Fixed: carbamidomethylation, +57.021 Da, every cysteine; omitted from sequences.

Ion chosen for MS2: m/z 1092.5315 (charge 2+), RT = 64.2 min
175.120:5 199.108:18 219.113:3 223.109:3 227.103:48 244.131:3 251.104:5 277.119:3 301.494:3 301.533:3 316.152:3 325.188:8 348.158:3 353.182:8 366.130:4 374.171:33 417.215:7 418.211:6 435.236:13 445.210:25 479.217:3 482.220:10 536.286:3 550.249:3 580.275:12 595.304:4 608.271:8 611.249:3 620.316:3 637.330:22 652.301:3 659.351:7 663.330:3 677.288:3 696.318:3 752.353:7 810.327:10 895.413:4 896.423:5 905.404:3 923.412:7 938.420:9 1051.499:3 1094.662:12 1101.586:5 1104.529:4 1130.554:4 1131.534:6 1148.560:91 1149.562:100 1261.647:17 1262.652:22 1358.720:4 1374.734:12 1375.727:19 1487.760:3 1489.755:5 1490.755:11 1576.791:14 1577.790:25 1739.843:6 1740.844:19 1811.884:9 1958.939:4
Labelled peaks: 175.120 y1, 435.236 y3, 536.286 y4, 637.330 y5, 752.353 y6, 938.420 y8, 1051.499 y9, 1148.560 y10, 1261.647 y11, 1374.734 y12, 1489.755 y13, 1576.791 y14, 1739.843 y15, 227.103 b2, 374.171 b3, 445.210 b4, 608.271 b5, 810.327 b7, 923.412 b8, 418.211 y3-NH3, 620.316 y5-NH3, 1130.554 y10-H2O, 1131.534 y10-NH3, 677.288 b6-H2O, 905.404 b8-H2O, 199.108 a2, 417.215 a4, 580.275 a5, 219.113 FA internal, 223.109 YS-CO internal, 251.104 YS internal, 277.119 EF internal, 316.152 SDL internal, 348.158 EFA internal, 366.130 YSD internal, 479.217 YSDL internal, 1149.562 y10+i, 1262.652 y11+i, 1375.727 y12+i, 1577.790 y14+i
Top candidate: PEFAYSDLLPLGEDTTPYR, probability 99%
Modifications: none; Elemental formula: C100H146N22O33; Monoisotopic mass: 2183.0423 Da; Explained intensity: 81%; Protein: Fumarate hydratase class I (OGH68_23660, A0ABY6IAZ1); Position in protein: 2-20; Neutral mass: 2183.048 Da; Order taken from the database: P1-E2, G12-E13, P17-Y18

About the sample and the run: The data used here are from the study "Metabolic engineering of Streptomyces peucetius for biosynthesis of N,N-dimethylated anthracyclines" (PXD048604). Origin (species): Streptomyces peucetius subsp. caesius. For digestion, trypsin was used. How were the spectra acquired? On Q Exactive HF, using HCD.